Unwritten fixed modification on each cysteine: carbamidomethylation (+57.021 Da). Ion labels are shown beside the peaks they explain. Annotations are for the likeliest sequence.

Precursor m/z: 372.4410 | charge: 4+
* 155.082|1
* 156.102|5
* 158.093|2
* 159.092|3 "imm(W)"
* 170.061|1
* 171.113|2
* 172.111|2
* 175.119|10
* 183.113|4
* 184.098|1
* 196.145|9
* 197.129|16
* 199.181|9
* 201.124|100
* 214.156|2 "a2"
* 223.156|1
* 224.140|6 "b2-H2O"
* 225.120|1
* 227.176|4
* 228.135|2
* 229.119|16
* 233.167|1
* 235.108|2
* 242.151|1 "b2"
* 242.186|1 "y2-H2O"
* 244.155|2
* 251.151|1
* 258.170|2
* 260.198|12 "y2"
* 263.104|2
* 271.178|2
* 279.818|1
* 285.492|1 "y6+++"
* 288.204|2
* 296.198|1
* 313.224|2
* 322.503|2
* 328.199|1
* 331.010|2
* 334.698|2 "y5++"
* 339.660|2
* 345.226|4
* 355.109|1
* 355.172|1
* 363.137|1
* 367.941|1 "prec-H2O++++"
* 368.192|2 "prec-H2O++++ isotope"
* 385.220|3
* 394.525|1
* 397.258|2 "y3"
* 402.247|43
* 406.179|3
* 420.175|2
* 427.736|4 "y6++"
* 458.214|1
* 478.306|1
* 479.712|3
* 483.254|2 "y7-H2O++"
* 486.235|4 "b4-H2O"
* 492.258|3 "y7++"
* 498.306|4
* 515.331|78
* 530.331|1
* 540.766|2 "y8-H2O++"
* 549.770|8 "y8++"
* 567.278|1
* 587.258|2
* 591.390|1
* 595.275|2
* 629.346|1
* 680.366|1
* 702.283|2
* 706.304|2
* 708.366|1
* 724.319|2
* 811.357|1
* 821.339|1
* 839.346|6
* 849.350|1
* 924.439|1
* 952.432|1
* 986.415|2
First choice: QLFDEWRDHIK
Match confidence: 0.90
Other candidates: none close
Molecular formula: C68H99N19O19
Matched intensity: 12%
Species: Bombyx mori
Stretches of unproven order: Q1-L2, R7-D8, I10-K11

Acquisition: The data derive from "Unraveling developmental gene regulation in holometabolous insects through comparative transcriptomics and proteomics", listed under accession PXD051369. The sample derives from Bombyx mori. The sample: material: whole animal; time: pupa, day 3 post-pupation; stage: pupa. Digest: trypsin. Acquisition details: instrument Orbitrap Exploris 480, fragmentation HCD.